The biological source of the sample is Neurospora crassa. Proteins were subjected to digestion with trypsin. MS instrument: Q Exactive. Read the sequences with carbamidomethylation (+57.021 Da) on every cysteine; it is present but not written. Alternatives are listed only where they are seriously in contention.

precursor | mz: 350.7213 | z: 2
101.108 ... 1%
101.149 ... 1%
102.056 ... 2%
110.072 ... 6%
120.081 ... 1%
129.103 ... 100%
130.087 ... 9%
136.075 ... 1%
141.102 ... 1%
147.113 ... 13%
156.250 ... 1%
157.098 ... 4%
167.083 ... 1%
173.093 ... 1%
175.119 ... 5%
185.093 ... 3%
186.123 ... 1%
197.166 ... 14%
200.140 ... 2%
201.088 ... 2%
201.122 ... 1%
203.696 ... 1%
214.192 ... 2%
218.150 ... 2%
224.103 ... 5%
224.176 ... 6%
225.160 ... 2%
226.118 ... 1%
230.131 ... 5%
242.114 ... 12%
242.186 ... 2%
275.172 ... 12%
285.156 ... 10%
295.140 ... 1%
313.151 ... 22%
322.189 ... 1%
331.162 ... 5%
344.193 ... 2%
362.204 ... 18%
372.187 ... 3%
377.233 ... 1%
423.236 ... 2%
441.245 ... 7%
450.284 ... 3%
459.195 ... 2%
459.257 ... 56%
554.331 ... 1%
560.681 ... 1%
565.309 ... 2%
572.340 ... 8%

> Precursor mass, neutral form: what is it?
Multiplying (m/z − 1.00728) by 2 gives a neutral mass of 699.428 Da.

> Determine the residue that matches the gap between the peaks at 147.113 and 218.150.
The spacing comes out at 71.037. That corresponds to alanine (A), residue mass 71.037.

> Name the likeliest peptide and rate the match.
  KLPSGAK (99%)

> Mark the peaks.
a1 (101.108), y1-H2O (129.103), y1-NH3 (130.087), y1 (147.113), PS-CO internal (157.098), PS-H2O internal (167.083), y4-NH3++ (173.093), PS internal (185.093), y2-H2O (200.140), y2-NH3 (201.122), a2 (214.192), y2 (218.150), PSG-H2O internal (224.103), b2-H2O (224.176), b2-NH3 (225.160), y5++ (230.131), PSG internal (242.114), b2 (242.186), y3 (275.172), PSGA internal (313.151), y4-H2O (344.193), y4 (362.204), y5-H2O (441.245), y5 (459.257), b6 (554.331), y6 (572.340)

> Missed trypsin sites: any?
The enzyme failed to cut after K1, giving a count of 1.

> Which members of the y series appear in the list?
y1, y2, y3, y4, y5 and y6.